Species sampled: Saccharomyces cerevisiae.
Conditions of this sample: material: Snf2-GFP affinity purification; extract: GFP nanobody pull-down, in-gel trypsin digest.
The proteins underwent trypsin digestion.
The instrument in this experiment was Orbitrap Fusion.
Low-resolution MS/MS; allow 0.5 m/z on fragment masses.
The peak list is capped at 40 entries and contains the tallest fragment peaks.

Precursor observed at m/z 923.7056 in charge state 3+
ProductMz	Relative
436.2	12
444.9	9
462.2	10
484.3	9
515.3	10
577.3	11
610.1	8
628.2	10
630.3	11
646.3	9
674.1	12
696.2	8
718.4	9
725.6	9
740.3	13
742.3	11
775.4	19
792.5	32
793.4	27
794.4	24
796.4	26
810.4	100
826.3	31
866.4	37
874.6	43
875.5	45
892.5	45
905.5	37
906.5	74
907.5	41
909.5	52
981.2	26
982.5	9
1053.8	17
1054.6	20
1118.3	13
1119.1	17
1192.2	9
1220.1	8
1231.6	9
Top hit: unknown
Neutral mass: 2768.095 Da